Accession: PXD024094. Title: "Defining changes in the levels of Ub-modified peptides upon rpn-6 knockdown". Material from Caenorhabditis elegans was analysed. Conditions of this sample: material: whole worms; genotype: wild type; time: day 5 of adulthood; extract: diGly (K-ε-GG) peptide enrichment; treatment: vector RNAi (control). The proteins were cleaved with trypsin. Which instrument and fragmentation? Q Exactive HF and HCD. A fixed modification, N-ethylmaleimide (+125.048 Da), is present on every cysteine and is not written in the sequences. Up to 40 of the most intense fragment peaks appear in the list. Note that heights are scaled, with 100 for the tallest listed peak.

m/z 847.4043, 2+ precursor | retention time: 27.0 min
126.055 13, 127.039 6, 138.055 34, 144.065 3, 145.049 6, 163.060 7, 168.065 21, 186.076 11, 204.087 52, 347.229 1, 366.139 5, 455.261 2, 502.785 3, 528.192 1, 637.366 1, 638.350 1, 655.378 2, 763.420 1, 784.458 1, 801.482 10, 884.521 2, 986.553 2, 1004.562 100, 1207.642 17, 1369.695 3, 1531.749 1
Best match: LQN[Glycan:HexNAc2Hex3]VTVK
Chance of being right: 90%
Formula: C69H120N12O36
Calculated mass: 1692.7928 Da
Error: +0.7 ppm
Observed mass: 1692.794 Da
Peak labels: 347.229 is y3, 455.261 is b4, 655.378 is b6, 637.366 is b6-H2O, 638.350 is b6-NH3, 138.055 is HexNAc fragment oxonium, 144.065 is HexNAc fragment oxonium, 168.065 is HexNAc-2H2O oxonium, 186.076 is HexNAc-H2O oxonium, 204.087 is HexNAc oxonium, 366.139 is HexHexNAc oxonium, 502.785 is Y1++, 528.192 is Hex2HexNAc oxonium, 801.482 is Y0, 1004.562 is Y1, 1207.642 is Y2, 1369.695 is Y3, 1531.749 is Y4